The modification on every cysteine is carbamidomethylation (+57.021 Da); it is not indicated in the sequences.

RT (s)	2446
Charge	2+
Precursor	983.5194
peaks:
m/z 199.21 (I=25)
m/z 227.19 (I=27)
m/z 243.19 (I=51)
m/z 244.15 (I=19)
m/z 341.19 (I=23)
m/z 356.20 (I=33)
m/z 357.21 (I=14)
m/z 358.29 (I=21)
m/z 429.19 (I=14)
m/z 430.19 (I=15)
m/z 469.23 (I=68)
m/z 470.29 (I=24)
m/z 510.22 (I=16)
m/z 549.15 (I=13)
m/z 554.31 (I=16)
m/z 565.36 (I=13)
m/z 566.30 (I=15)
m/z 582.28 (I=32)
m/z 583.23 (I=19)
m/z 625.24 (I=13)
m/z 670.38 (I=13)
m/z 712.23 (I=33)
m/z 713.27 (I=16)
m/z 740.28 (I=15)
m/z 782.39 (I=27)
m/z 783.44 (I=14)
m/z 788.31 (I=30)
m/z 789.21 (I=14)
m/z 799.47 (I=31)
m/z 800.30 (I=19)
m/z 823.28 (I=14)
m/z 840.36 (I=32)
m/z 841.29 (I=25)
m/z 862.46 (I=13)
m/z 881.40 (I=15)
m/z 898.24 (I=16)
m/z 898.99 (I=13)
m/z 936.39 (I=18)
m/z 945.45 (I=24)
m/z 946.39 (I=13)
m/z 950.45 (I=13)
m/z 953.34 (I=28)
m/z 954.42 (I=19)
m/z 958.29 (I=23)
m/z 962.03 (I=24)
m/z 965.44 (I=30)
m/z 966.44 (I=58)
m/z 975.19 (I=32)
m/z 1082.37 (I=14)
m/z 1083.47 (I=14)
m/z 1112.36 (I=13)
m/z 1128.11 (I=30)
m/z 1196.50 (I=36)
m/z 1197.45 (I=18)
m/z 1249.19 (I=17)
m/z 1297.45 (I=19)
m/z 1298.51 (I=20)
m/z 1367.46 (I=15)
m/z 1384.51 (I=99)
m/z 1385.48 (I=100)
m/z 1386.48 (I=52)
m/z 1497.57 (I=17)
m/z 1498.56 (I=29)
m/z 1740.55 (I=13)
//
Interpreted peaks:
y4	510.22
y5 +D	625.24
y6 +S	712.23
y7 +Q	840.36
y8 +I	953.34
y9 +E	1082.37
y10 +N	1196.50
y11 +T	1297.45
y12 +S	1384.51
y13 +I	1497.57
b2 +II	227.19
b3 +N	341.19
b4 +Q	469.23
b5 +I	582.28
y7-NH3	823.28
y8-NH3	936.39
y13-H2O^2	740.28
b5-NH3	565.36
a2	199.21
a5	554.31
b4 M+1	470.29
y6 M+1	713.27
y8 M+1	954.42
y10 M+1	1197.45
y12 M+1	1385.48
Candidates, best first:
- IINQISTNEIQSDQNLK(+8) | 99%
Formula: C76[13C]6H140N22[15N]2O31
Backbone bonds with an ion: 12 of 16
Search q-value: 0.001
Order not shown by the fragments: Q14-K17

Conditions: Sample organism: Sus scrofa domesticus. The digesting enzyme was trypsin. Recorded with HCD fragmentation (instrument: Orbitrap Fusion Lumos). Fragments were measured at unit resolution, so match them within 0.5 m/z.